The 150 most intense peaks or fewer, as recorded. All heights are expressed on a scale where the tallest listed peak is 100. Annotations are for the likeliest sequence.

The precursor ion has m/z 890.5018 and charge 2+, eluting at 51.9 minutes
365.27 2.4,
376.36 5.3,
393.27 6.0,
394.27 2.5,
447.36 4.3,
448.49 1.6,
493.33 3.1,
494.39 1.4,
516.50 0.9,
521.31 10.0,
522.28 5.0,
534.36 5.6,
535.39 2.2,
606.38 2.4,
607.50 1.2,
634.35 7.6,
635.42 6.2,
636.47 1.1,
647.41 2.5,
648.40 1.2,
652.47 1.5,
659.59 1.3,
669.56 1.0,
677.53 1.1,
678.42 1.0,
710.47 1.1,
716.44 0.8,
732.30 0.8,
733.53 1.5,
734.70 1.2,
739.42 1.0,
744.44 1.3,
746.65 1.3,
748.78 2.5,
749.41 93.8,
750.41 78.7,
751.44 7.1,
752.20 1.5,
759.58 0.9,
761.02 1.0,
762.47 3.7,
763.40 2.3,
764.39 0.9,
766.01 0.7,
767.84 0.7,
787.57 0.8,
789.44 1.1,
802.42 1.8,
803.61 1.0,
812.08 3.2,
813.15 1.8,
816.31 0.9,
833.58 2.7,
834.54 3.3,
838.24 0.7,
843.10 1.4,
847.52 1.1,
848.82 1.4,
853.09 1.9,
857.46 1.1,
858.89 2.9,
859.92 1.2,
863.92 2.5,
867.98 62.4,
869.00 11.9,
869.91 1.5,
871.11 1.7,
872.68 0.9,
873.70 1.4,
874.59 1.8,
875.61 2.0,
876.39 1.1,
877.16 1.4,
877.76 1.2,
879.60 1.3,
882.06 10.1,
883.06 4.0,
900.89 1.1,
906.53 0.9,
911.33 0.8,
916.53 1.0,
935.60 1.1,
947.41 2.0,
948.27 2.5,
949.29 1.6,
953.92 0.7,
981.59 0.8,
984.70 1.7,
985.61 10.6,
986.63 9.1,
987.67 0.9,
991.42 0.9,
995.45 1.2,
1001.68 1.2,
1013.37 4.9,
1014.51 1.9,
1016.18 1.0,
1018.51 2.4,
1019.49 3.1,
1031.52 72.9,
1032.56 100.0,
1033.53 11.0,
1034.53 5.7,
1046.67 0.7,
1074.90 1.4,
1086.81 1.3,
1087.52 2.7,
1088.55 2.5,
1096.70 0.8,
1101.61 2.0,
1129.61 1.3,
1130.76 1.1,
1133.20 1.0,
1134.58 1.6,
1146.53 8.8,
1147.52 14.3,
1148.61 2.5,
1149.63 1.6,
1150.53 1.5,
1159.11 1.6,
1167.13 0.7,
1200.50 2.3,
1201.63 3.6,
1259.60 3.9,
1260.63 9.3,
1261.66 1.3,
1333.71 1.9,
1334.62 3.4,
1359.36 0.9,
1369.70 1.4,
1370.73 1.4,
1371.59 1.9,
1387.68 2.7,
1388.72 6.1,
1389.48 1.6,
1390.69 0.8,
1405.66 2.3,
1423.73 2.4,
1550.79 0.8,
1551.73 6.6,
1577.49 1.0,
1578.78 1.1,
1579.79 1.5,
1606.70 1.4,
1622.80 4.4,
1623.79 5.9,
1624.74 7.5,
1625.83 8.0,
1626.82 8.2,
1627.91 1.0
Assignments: 376.36 -> y1 +K[TMT6plex] | 447.36 -> y2 +A | 762.47 -> y5 +SIS[Formyl] | 833.58 -> y6 +A | 1031.52 -> y8 +PT | 1146.53 -> y9 +D | 1259.60 -> y10 +L | 393.27 -> b1 +[TMT6plex]-Y | 521.31 -> b2 +Q | 634.35 -> b3 +L | 749.41 -> b4 +D | 1018.51 -> b7 +PTA | 1087.52 -> b8-H2O | 1201.63 -> b9-NH3 | 365.27 -> a1 | 493.33 -> a2 | 606.38 -> a3 | 448.49 -> y2 isotope | 763.40 -> y5 isotope
Plausible peptides: {"[TMT6plex]-YQLDPTASIS[Formyl]AK[TMT6plex]": "60%", "[TMT6plex]-YQLDPTAS[Formyl]ISAK[TMT6plex]": "30%"}
The site of the modification is ambiguous.
Protein match: Non-selective voltage-gated ion channel VDAC2 (Vdac2, Q60930)
Organism: Mus musculus
Precursor neutral mass: 1778.989 Da

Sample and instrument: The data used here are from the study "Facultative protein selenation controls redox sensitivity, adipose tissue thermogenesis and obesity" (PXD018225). The sample was prepared from Mus musculus. enzyme=trypsin. Instrument: LTQ Orbitrap Velos (fragmentation by CID). MS2 resolution: low (0.5 m/z tolerance).